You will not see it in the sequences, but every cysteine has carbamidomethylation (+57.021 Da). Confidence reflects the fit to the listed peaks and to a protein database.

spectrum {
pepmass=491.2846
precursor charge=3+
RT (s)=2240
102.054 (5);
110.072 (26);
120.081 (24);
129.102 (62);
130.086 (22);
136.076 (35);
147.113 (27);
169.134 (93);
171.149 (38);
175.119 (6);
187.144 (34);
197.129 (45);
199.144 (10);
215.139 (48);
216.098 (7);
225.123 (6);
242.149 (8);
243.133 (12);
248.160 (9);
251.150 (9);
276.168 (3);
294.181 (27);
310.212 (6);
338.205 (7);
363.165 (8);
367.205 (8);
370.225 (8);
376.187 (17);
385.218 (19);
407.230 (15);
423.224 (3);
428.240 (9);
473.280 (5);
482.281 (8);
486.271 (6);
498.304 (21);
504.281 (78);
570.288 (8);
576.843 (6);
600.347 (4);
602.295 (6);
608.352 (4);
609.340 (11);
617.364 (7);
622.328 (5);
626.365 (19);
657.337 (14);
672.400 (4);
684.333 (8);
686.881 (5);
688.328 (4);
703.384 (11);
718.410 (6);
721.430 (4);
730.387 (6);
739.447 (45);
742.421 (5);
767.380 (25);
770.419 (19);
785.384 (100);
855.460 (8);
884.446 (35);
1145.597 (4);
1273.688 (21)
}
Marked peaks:
mz,ion
110.072,imm(H)
129.102,y1-H2O
130.086,y1-NH3
136.076,imm(Y)
147.113,y1
171.149,a2
199.144,b2
310.212,b3-NH3
407.230,y3
428.240,b7++
486.271,y4-H2O
504.281,y4
600.347,y5-NH3
617.364,y5
686.881,y11++
718.410,b6
855.460,b7
1145.597,y9
1273.688,y10
Call: VVKDYLHIPPYK (90%)
Precursor mass error: +5.8 ppm
Explained intensity: 33%
Cleavages seen: 8 of 11
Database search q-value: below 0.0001
Protein: Methyltransferase type 11 domain-containing protein (SMACR_08982, A0A8S9A213)
Location: 197-208
Organism: Sordaria macrospora
Residues the ladder does not order: D4-L6, P10-Y11
Probably mixed in: PVTNFEFK (2+), giving b2 197.129, y2 294.181, y3 423.224, y4 570.288, y5 684.333, b6 688.328, y6 785.384, y7 884.446

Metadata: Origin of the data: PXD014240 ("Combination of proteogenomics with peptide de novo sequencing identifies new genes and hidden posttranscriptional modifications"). The analysed material came from Sordaria macrospora. The peptides result from digestion with trypsin.